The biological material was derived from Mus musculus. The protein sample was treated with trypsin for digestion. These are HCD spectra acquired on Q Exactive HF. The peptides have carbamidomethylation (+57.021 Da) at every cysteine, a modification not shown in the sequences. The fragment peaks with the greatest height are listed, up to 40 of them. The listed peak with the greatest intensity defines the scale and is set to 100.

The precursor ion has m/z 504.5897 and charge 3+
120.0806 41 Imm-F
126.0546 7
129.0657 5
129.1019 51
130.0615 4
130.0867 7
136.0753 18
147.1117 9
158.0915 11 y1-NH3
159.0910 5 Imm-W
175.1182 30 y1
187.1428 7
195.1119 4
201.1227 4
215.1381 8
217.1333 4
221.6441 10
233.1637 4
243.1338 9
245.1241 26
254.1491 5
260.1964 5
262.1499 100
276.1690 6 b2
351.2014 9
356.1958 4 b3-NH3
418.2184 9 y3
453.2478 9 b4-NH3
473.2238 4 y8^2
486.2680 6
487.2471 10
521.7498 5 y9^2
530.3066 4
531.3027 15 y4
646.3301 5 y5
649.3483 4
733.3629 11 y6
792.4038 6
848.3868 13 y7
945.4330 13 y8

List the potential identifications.
FKPPPPN[Deamidated]SDIGWR (prob. 98%)

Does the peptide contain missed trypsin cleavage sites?
No site was missed.

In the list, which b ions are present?
b2.

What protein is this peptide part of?
Glutamate--cysteine ligase catalytic subunit (Gclc, P97494), residues 411 to 423.

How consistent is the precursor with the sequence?
From the calculated m/z, 504.5929, an error of -6.3 ppm follows.